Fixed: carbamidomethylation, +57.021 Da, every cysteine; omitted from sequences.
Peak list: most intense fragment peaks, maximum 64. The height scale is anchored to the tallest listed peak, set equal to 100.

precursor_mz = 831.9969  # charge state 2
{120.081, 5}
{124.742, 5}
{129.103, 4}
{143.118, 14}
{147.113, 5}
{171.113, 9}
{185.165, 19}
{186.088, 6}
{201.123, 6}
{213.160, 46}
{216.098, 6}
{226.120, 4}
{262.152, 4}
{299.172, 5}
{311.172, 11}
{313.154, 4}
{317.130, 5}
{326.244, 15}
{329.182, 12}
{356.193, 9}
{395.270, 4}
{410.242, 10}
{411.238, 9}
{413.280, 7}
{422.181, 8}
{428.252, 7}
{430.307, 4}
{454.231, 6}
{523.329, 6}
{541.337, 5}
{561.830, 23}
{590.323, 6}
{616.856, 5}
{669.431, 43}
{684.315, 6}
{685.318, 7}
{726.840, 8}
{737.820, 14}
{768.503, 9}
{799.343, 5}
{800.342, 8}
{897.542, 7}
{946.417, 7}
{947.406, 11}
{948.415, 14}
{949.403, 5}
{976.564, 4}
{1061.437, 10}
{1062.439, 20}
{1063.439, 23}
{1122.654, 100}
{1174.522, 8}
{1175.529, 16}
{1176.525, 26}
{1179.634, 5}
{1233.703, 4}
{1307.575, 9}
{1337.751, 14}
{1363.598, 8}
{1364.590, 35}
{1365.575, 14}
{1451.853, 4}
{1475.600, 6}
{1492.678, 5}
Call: IVISQPQEVPAQLLK
Match probability: 99%
Close rivals: none
Modifications: none
Calculated mass: 1661.9716 Da
Precursor mass error: +4.6 ppm
Matched intensity: 50%
Bond coverage: 8 of 14
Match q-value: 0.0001
Source protein: Microtubule-actin cross-linking factor 1, isoforms 1/2/3/4 (Macf1, Q9QXZ0)
Position in protein: 3393-3407
Order not shown by the fragments: I1-V2, P6-Q7, P10-L14
Interpreted peaks: 129.103 y1-H2O, 147.113 y1, 185.165 a2, 201.123 int IS, 213.160 b2, 216.098 int SQ, 226.120 int QP, 311.172 int ISQ-H2O, 326.244 b3, 329.182 int ISQ, 395.270 b4-H2O, 410.242 int PAQL, 413.280 b4, 428.252 int VISQ, 454.231 int PQEV, 523.329 b5-H2O, 541.337 b5, 561.830 y10²⁺, 616.856 y11-H2O²⁺, 669.431 y6, 768.503 y7, 897.542 y8, 1122.654 y10, 1337.751 y12
Further peaks fit a co-eluting peptide: AVQGMLDFDYVCSR (2+), giving 171.113 b2, 262.152 y2, 299.172 b3, 356.193 b4, 422.181 y3, 684.315 y5, 799.343 y6, 946.417 y7, 1061.437 y8, 1174.522 y9

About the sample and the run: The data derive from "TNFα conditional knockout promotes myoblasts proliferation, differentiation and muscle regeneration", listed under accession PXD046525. The material is from Mus musculus. Sample details: material: primary myoblasts; genotype: floxed control (Tnf flox); time: 2 days differentiation; extract: cytoplasmic protein fraction. Digestion was done with trypsin. MS/MS on Orbitrap Exploris 480, fragmentation by HCD.